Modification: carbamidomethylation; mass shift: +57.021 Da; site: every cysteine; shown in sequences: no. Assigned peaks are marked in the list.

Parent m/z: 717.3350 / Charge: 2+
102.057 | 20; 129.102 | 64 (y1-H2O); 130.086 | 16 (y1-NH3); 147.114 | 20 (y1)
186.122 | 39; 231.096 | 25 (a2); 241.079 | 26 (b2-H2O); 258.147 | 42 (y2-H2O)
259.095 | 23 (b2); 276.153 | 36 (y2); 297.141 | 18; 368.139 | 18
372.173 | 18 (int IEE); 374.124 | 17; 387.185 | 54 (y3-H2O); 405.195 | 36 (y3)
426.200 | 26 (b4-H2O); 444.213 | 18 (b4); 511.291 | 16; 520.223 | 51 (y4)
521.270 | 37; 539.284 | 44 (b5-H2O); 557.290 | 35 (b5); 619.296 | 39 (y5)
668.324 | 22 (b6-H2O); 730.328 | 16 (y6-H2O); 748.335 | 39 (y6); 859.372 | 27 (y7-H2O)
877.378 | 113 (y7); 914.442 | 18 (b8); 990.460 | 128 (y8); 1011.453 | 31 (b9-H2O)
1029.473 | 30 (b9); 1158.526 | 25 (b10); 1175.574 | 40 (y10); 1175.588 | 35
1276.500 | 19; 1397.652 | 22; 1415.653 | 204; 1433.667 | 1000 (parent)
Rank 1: EEGKIEEVDEEK - very high
Molecular formula: C59H96N14O27 | Cleavages seen: 9 of 11 | Precursor neutral mass: 1432.655 Da | Order not fixed by the main ion series: G3-K4

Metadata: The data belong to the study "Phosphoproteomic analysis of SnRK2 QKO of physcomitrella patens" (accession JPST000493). Phosphopeptide analysis by LC-MS/MS on a TripleTOF 5600; identification with Mascot and label-free quantification with Skyline. The sample: organism: Physcomitrella patens. The protease used was trypsin. Mass spectrometer used: TripleTOF 5600.